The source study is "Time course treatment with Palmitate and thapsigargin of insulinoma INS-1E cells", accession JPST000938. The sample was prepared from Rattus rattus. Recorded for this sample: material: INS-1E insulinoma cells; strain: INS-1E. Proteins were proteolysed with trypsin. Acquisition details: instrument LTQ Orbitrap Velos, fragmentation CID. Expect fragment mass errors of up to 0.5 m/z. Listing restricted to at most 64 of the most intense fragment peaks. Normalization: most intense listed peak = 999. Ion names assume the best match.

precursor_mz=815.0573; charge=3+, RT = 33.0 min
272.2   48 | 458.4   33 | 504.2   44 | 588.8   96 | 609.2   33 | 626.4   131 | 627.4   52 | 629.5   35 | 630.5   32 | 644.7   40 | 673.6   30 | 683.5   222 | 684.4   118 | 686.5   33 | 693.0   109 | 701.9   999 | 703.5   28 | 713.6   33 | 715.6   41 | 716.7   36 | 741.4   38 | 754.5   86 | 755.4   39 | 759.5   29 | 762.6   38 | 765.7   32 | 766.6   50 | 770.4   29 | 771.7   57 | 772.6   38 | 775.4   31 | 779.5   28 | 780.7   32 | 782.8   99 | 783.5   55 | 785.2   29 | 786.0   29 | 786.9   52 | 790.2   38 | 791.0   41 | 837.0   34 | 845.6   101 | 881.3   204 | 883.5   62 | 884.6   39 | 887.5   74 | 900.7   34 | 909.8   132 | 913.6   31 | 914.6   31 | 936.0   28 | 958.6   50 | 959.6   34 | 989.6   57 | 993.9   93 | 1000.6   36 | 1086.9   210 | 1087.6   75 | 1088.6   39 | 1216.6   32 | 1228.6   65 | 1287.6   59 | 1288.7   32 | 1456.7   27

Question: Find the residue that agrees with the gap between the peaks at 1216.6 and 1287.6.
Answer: The distance between the peaks is 71.0, which fits the residue mass of alanine (A), 71.0.

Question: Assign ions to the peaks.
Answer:
y2 +PR: 272.2
y4 +GE: 458.4
y6 +PA: 626.4
y7 +G: 683.5
y8 +A: 754.5
y9 +E: 883.5
b8: 887.5
b9 +A: 958.6
b10 +E: 1087.6
b11 +E: 1216.6
b12 +A: 1287.6
b16^2: 845.6
b17^2 +A: 881.3
b18^2 +G: 909.8
b20^2 +PA: 993.9
b22^2 +GE: 1086.9
y6 M+1: 627.4
y7 M+1: 684.4
y8 M+1: 755.4
y9 M+1: 884.6
b9 M+1: 959.6
b10 M+1: 1088.6
b12 M+1: 1288.7

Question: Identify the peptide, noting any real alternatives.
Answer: [iTRAQ8plex]-GAASGPAAAEEAGSEEAGPAGEPR
Posterior probability: 0.99
Alternatives: n/a

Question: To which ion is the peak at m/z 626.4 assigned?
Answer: m/z 626.4: y6, the last 6 residues (PAGEPR), charge 1+.

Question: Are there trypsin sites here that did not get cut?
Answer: None.

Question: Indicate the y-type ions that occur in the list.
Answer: y2, y4, y6, y7, y8 and y9.